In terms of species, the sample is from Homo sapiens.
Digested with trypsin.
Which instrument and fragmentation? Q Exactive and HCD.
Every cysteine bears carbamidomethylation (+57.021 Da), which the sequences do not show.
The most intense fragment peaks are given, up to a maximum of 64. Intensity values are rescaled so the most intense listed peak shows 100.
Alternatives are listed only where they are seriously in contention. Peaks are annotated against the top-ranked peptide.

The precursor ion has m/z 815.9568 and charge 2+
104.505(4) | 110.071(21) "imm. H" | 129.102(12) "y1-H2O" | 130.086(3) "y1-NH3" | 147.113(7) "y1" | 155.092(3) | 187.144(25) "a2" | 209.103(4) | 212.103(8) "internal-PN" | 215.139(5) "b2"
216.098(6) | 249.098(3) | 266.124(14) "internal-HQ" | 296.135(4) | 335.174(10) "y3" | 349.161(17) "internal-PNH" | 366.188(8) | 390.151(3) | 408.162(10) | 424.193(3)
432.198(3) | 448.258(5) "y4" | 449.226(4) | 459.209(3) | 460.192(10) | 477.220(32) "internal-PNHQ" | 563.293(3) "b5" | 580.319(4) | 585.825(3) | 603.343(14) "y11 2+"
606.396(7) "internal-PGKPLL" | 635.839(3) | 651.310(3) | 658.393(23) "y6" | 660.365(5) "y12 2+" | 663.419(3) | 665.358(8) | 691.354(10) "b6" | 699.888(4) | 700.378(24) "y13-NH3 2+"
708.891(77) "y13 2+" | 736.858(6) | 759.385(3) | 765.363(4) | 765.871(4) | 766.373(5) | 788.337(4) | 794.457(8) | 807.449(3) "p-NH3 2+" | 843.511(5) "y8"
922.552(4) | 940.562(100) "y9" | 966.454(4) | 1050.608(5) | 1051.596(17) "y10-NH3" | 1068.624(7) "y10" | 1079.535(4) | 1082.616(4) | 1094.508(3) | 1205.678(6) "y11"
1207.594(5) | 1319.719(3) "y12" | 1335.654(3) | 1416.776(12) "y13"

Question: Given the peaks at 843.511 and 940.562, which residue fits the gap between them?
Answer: The difference is 97.051, which corresponds to proline (P), residue mass 97.053.

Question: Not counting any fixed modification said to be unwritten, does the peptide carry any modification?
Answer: Nope.

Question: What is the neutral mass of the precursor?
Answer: Result 1629.899 Da; calc: (m/z − 1.00728) × 2.

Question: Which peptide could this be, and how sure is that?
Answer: TIPNHQPGKPLLGMK (99%)

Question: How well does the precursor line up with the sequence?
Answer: The error is -2.1 ppm relative to the theoretical m/z of 815.9585.

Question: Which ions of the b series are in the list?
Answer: b2, b5 and b6.

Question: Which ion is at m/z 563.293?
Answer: Ion b5 is the peak at m/z 563.293: the first 5 residues (TIPNH), charge 1+.

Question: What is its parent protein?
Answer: Ubiquinone biosynthesis O-methyltransferase, mitochondrial (COQ3, Q9NZJ6), residues 135 to 149.